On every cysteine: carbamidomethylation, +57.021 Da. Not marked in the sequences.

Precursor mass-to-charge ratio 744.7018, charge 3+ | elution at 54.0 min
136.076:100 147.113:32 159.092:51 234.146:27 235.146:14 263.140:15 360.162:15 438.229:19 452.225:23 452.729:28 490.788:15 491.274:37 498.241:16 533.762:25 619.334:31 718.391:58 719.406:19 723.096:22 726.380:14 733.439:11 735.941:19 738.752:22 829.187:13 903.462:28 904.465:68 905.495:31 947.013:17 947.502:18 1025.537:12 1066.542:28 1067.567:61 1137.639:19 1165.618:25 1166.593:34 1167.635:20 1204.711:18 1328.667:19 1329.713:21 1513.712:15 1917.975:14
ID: APGDPHSQLYVYWVQWASK - high
Formula: C106H146N26O28
Theoretical neutral mass: 2231.0800 Da
Backbone bonds with an ion: 6 of 18
Order not shown by the fragments: A1-L9, V11-Y12, V14-A17
Marked peaks: 136.08 is imm. Y | 147.11 is y1 | 159.09 is imm. W | 234.15 is y2 | 235.15 is int YV-CO | 263.14 is int YV | 452.23 is b9++ | 452.73 is y7++ | 533.76 is b10++ | 718.39 is y6 | 904.47 is y7 | 1166.59 is y9

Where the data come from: Sample: Homo sapiens. Proteolytic enzyme: trypsin. Fragmentation was carried out by HCD.